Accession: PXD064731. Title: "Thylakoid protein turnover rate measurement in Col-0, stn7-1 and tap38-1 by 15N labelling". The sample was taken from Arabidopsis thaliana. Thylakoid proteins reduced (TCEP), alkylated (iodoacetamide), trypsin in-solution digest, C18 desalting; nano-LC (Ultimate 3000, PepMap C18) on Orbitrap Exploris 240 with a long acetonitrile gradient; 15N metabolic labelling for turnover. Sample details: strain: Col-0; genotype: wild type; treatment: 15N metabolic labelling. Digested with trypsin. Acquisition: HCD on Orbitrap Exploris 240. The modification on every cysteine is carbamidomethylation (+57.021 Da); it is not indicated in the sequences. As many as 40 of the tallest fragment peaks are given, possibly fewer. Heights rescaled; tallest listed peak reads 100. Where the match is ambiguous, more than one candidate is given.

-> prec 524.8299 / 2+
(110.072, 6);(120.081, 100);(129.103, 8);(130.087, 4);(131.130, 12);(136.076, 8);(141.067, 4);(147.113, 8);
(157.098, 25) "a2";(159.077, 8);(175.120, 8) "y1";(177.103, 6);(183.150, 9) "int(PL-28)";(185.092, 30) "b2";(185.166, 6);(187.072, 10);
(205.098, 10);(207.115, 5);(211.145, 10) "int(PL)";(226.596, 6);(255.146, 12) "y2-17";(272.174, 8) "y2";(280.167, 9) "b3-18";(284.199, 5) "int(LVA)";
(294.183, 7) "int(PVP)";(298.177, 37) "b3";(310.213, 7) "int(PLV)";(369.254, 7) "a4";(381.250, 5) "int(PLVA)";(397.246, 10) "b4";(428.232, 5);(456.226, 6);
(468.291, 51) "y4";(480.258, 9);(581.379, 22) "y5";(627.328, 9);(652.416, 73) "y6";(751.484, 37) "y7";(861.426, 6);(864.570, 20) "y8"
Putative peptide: SPLVAIPVPR
Confidence: 65%
Could also be: SPLVALPVPR [30%]
These differ only by I and L, which have the same mass.